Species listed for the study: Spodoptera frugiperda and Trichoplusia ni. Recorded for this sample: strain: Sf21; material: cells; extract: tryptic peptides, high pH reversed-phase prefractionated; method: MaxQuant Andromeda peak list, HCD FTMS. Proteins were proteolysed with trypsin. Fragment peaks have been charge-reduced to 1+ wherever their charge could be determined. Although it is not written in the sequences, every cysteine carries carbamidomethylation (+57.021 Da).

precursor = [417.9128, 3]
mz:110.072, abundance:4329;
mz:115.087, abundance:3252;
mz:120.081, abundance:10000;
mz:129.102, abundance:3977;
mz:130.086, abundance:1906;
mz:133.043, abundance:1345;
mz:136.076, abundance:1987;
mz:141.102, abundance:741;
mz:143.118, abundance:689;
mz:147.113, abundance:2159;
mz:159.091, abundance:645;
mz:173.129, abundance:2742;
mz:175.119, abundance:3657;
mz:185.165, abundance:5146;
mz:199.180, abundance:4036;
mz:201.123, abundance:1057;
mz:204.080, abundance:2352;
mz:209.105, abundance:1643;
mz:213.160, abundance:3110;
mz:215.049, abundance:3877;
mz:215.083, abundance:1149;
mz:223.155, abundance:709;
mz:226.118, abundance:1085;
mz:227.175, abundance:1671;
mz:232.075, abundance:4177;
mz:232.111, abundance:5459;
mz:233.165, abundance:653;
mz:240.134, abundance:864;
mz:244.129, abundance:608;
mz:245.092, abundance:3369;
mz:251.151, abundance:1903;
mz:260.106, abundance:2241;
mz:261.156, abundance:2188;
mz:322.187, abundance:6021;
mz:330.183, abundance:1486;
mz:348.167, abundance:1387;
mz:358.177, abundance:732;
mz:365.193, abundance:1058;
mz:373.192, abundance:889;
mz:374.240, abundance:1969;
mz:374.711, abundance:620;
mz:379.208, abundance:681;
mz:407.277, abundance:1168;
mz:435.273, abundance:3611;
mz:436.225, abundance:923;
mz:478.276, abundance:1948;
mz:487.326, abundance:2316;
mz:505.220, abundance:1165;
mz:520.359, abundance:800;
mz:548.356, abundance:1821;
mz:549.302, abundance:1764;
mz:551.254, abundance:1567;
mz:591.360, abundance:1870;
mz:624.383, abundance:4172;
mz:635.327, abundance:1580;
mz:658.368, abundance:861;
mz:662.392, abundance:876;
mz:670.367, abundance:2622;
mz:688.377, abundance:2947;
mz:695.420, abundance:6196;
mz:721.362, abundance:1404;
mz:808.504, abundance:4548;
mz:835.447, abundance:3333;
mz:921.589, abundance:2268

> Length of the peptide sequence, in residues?
Length: 11 residues.

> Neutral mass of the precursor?
Result 1250.717 Da; calc: (m/z − 1.00728) × 3.

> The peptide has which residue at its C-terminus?
Residue: lysine (K).

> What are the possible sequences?
1. ACVLIAHLLNK (confidence 99%)

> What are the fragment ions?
[(110.072, "imm H"), (129.102, "y1-H2O"), (130.086, "y1-NH3"), (133.043, "imm C(cam)"), (147.113, "y1"), (204.080, "a2"), (232.075, "b2"), (244.129, "y2-NH3"), (261.156, "y2"), (322.187, "int(IAH)"), (373.192, "int(CVL)"), (374.240, "y3"), (435.273, "int(LIAH)"), (478.276, "int(HLLN)"), (487.326, "y4"), (624.383, "y5"), (695.420, "y6"), (808.504, "y7"), (921.589, "y8")]

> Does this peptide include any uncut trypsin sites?
None were missed.

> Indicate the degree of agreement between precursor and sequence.
Calc. m/z 417.9129, error -0.3 ppm.